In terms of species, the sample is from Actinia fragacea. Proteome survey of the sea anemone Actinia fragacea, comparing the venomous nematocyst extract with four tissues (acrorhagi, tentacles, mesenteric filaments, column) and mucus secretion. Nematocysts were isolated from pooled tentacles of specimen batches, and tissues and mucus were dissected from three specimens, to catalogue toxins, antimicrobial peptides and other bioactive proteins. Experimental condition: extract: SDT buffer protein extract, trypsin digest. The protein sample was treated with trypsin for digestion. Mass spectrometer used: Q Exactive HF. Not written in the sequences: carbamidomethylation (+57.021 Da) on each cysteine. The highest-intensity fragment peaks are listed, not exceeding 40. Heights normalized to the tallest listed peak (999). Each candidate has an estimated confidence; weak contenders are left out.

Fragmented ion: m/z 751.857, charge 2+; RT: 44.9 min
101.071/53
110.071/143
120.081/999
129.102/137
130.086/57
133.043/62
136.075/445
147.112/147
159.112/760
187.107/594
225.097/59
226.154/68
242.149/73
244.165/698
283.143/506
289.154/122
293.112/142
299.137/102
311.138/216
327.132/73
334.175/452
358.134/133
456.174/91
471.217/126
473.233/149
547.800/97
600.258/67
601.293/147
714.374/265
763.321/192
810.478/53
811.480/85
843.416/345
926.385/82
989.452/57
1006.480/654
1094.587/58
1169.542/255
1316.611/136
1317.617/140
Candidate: SVFYYEIQNDPK (confidence 0.90)
Cleavages seen: 9 of 11
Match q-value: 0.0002
Protein: 14-3-3-like protein (LOC116304787, A0A6P8IWK4)
Position in protein: 181-192
Precursor neutral mass: 1501.699 Da
Cleavage: one end was not made by the enzyme
Residues whose order the peaks leave open: S1-V2, N9-D10
Interpreted peaks:
immonium Q	101.071
immonium F	120.081
y1-H2O	129.102
y1-NH3	130.086
immonium Y	136.075
y1	147.112
a2	159.112
b2	187.107
y2-H2O	226.154
int. IQ	242.149
y2	244.165
int. FY-CO	283.143
int. YE	293.112
int. YY-CO	299.137
int. FY	311.138
int. YY	327.132
b3	334.175
int. QND	358.134
int. YYE	456.174
int. IQND	471.217
y4	473.233
y5	601.293
y6	714.374
y7	843.416
y8-NH3	989.452
y8	1006.480
y9	1169.542
y10	1316.611
y10 13C	1317.617